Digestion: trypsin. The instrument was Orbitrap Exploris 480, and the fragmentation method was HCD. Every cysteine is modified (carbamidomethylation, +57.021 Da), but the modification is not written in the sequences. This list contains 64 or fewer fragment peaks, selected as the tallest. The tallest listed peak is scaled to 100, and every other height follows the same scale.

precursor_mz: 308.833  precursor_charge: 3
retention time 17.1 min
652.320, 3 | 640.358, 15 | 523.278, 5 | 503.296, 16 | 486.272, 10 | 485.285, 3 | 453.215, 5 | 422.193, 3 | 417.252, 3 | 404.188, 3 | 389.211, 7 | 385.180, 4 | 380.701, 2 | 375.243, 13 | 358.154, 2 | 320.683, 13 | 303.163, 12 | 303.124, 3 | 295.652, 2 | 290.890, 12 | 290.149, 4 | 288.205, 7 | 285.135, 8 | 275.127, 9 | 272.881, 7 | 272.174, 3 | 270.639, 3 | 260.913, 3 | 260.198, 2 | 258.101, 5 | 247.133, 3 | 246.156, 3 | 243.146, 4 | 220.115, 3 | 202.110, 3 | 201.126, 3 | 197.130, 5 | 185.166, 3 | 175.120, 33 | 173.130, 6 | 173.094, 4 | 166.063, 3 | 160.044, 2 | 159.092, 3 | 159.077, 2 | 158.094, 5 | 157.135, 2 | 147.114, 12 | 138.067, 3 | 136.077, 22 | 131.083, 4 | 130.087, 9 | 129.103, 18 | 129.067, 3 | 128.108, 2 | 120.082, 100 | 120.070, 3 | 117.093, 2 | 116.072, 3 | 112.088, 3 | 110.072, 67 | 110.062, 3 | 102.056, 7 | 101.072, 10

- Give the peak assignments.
    101.072 immonium Q
  110.072 immonium H
  112.088 immonium R-NH3
  120.082 immonium F
  158.094 y1-NH3
  173.130 int. SI-CO
  175.120 y1
  201.126 int. SI
  243.146 y4-H2O++
  247.133 int. HH-CO
  275.127 int. HH
  285.135 b2
  288.205 y2
  303.163 parent-NH3+++
  320.683 y5++
  375.243 y3
  380.701 y6-NH3++
  389.211 y6++
  404.188 b3-H2O
  422.193 b3
  485.285 y4-H2O
  486.272 y4-NH3
  503.296 y4
  640.358 y5

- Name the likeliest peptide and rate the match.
  FHHQSIR
Estimated probability: 0.99

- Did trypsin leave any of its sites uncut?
  Zero.

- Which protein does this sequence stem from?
  Endoplasmic reticulum lectin 1 (A0A8R1WIS1), residues 273 to 279 (shared; other genes: 1).

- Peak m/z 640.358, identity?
  m/z 640.358 is identified as y5, representing the last 5 residues (HQSIR), charge 1+.